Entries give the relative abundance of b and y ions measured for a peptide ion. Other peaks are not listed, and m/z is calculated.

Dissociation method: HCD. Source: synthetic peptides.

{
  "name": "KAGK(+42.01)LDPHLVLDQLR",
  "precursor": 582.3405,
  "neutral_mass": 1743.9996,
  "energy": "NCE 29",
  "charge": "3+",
  "data": [[1090.637, 0.020, "y_9"], [993.584, 0.020, "y_8"], [889.489, 0.020, "b_8"], [856.525, 0.320, "y_7"], [808.960, 0.110, "y_14^2"], [773.441, 0.070, "y_13^2"], [752.430, 0.020, "b_7"], [743.441, 0.270, "y_6"], [729.409, 0.010, "b_13^2"], [665.380, 0.020, "b_12^2"], [659.878, 0.010, "y_11^2"], [655.377, 0.780, "b_6"], [644.373, 0.140, "y_5"], [551.324, 0.030, "b_10^2"], [545.822, 1.000, "y_9^2"], [540.350, 0.010, "b_5"], [531.289, 0.050, "y_4"], [501.790, 0.070, "b_9^2"], [497.296, 0.220, "y_8^2"], [445.248, 0.120, "b_8^2"], [427.266, 0.020, "b_4"], [416.262, 0.070, "y_3"], [175.119, 0.020, "y_1"]]
}

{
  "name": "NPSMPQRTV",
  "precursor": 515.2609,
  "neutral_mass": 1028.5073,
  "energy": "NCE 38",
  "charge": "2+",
  "data": [[915.472, 0.030, "y_8"], [818.419, 0.280, "y_7"], [731.387, 0.310, "y_6"], [600.346, 1.000, "y_5"], [503.294, 0.090, "y_4"], [458.239, 0.010, "y_8^2"], [375.235, 0.060, "y_3"], [300.677, 0.200, "y_5^2"], [299.135, 0.040, "b_3"], [219.134, 0.020, "y_2"], [212.103, 0.180, "b_2"]]
}

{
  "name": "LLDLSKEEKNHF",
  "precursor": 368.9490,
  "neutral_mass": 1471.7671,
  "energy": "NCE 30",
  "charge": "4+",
  "data": [[1018.495, 0.150, "y_8"], [931.463, 0.130, "y_7"], [803.368, 0.430, "y_6"], [674.326, 0.170, "y_5"], [623.807, 1.000, "y_10^2"], [566.293, 0.660, "y_9^2"], [545.283, 0.190, "y_4"], [509.751, 0.850, "y_8^2"], [466.235, 0.260, "y_7^2"], [417.188, 0.270, "y_3"], [416.207, 0.090, "y_10^3"], [342.202, 0.110, "b_3"], [303.145, 0.430, "y_2"], [227.175, 0.130, "b_2"], [166.086, 0.280, "y_1"]]
}

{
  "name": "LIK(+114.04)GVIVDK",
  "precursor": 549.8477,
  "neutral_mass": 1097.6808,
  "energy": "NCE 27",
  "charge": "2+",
  "data": [[985.604, 0.060, "y_8"], [952.583, 0.160, "b_8"], [872.520, 1.000, "y_7"], [837.556, 0.160, "b_7"], [738.487, 0.160, "b_6"], [630.382, 0.660, "y_6"], [625.403, 0.120, "b_5"], [573.361, 0.040, "y_5"], [526.335, 0.030, "b_4"], [493.306, 0.490, "y_8^2"], [474.292, 0.190, "y_4"], [469.313, 0.330, "b_3"], [436.764, 0.430, "y_7^2"], [361.208, 0.200, "y_3"], [262.140, 0.390, "y_2"], [227.175, 0.260, "b_2"], [147.113, 0.320, "y_1"]]
}

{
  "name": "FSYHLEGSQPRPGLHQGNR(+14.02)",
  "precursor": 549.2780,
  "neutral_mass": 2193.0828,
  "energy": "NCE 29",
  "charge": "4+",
  "data": [[1049.469, 0.020, "b_9"], [921.410, 0.020, "b_8"], [892.475, 0.030, "y_8"], [853.924, 0.180, "b_15^2"], [830.437, 0.370, "y_15^2"], [785.394, 0.570, "b_14^2"], [777.357, 0.090, "b_6"], [773.895, 0.530, "y_14^2"], [709.374, 0.650, "y_13^2"], [683.012, 0.210, "y_18^3"], [680.863, 0.080, "y_12^2"], [654.001, 0.370, "y_17^3"], [648.314, 0.170, "b_5"], [637.347, 0.070, "y_11^2"], [625.316, 0.050, "y_5"], [612.304, 0.130, "b_16^3"], [599.647, 1.000, "y_16^3"], [573.318, 0.670, "y_10^2"], [569.618, 0.120, "b_15^3"], [553.961, 0.570, "y_15^3"], [535.230, 0.230, "b_4"], [516.266, 0.310, "y_14^3"], [488.258, 0.660, "y_4"], [473.252, 0.250, "y_13^3"], [454.245, 0.010, "y_12^3"], [446.741, 0.050, "y_8^2"], [425.234, 0.020, "y_11^3"], [382.548, 0.020, "y_10^3"], [360.199, 0.460, "y_3"], [313.162, 0.240, "y_5^2"], [244.632, 0.050, "y_4^2"], [235.108, 0.180, "b_2"], [189.135, 0.080, "y_1"]]
}